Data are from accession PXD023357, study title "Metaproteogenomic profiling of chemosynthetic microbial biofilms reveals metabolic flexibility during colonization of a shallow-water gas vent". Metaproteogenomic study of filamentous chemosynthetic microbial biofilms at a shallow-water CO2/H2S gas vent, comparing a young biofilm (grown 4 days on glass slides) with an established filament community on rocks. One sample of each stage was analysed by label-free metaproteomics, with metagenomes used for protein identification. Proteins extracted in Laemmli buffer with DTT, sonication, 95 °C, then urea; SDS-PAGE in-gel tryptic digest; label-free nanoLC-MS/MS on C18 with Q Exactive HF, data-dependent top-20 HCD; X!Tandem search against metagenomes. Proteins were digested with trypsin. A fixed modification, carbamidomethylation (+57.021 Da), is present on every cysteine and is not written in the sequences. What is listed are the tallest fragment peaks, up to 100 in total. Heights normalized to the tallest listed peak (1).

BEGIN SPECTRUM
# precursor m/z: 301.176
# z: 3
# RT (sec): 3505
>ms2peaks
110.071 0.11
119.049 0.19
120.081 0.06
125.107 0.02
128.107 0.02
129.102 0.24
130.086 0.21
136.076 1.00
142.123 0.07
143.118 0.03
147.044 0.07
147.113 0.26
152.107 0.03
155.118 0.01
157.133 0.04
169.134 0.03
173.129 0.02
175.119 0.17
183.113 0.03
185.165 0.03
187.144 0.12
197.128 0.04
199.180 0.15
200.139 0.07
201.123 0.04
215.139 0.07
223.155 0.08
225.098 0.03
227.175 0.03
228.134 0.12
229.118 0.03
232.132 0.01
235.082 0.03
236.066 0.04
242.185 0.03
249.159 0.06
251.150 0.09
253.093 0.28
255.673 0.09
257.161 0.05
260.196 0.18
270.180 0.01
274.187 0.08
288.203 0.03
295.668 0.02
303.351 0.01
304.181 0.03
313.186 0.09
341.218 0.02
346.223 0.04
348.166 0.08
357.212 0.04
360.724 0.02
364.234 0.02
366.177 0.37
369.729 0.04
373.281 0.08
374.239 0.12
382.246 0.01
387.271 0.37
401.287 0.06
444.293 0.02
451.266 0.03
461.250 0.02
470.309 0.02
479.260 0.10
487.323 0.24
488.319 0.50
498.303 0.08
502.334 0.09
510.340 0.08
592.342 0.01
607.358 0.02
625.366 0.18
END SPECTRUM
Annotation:
m/z 147.113: y1
m/z 260.196: y2
m/z 373.281: y3
m/z 187.144: y3++
m/z 510.340: y4
m/z 255.673: y4++
m/z 625.366: y5
m/z 313.186: y5++
m/z 369.729: y6++
m/z 129.102: y1-H2O
m/z 130.086: y1-NH3
m/z 242.185: y2-H2O
m/z 607.358: y5-H2O
m/z 304.181: y5-H2O++
m/z 360.724: y6-H2O++
m/z 249.159: a2
m/z 364.234: internal-HIL
m/z 366.177: internal-IDH
m/z 479.260: internal-IDHI
m/z 110.071: imm. H
m/z 136.076: imm. Y
ID: YIDHILK, 50% / YIDHLLK, 50%